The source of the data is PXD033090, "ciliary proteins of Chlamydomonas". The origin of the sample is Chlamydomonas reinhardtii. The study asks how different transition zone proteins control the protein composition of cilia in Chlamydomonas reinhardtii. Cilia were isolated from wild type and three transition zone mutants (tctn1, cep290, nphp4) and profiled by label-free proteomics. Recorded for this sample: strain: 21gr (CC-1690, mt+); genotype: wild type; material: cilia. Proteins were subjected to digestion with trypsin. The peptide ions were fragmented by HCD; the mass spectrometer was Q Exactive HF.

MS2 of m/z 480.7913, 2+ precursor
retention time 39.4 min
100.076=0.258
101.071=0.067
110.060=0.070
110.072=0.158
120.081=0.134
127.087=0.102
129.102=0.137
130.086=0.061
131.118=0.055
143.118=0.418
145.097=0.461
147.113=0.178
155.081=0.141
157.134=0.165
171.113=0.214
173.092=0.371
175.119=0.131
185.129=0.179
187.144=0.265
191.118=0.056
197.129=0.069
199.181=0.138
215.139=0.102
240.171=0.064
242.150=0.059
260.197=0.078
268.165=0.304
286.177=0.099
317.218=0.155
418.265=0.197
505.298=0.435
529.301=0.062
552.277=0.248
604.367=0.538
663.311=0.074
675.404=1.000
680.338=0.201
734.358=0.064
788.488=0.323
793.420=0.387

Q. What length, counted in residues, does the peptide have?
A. 10 residues in total.

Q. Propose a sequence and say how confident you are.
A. ATIAVSTGLK
Reliability: 99%

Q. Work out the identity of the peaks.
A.
y7 675.404
y6 604.367
a2 145.097
y5 505.298
internal AV-CO 143.118
b2 173.092
y8 788.488
b3-H2O 268.165
internal TI-CO 187.144
internal AV 171.113
y4 418.265
internal IA 185.129
y1 147.113
internal IA-CO 157.134
y3 317.218
b2-H2O 155.081
y1-H2O 129.102
internal TI 215.139
b3 286.177
y2 260.197
internal TI-H2O 197.129
y1-NH3 130.086